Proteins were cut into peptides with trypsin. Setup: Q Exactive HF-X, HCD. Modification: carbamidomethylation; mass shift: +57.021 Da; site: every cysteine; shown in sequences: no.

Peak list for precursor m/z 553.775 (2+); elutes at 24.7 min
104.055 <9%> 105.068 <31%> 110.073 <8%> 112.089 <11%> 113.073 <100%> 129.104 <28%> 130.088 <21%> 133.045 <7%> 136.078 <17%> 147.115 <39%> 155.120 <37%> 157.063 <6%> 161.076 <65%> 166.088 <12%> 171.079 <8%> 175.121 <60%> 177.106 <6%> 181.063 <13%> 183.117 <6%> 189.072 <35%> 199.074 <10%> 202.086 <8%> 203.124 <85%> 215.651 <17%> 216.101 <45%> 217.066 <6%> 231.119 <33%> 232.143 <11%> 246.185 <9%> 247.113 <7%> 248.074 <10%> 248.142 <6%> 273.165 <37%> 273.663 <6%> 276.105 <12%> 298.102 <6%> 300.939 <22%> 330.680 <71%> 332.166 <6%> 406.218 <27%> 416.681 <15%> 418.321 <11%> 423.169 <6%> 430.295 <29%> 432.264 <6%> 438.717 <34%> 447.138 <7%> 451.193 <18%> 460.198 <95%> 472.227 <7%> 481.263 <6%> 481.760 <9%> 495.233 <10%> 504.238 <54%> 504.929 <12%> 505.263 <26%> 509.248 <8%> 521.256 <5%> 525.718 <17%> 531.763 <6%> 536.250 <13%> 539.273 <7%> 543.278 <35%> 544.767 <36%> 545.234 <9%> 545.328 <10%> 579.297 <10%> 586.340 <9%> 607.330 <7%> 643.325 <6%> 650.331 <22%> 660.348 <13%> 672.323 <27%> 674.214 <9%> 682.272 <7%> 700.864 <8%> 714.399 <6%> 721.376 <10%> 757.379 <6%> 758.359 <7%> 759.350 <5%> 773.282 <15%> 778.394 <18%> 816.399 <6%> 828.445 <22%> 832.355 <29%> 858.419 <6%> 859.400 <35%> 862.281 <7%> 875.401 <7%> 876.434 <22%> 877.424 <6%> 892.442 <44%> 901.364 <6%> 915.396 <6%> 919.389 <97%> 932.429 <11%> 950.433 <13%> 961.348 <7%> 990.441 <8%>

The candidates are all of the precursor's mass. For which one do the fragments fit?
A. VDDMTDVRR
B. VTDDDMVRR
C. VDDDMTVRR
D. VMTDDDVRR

D: VMTDDDVRR.

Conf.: 0.99
Assignments: 104.055 -> M immonium | 112.089 -> R-NH3 immonium | 175.121 -> y1 | 203.124 -> a2 | 231.119 -> b2 | 273.165 -> y4^2+ | 330.680 -> y5^2+ | 332.166 -> b3 | 430.295 -> y3 | 438.717 -> y7^2+ | 495.233 -> y8-H2O^2+ | 504.238 -> y8^2+ | 544.767 -> precursor-H2O^2+ | 545.328 -> y4 | 643.325 -> y5-NH3 | 660.348 -> y5 | 757.379 -> y6-H2O | 758.359 -> y6-NH3 | 858.419 -> y7-H2O | 859.400 -> y7-NH3 | 876.434 -> y7 | 915.396 -> b8-NH3 | 932.429 -> b8 | 990.441 -> y8-NH3
Another precursor seems to contribute: GMSCEHCVK/2 at m/z 554.23, with 147.115 -> y1 | 189.072 -> b2 | 246.185 -> y2 | 276.105 -> b3 | 406.218 -> y3 | 543.278 -> y4 | 672.323 -> y5 | 832.355 -> y6 | 862.281 -> b7 | 919.389 -> y7 | 961.348 -> b8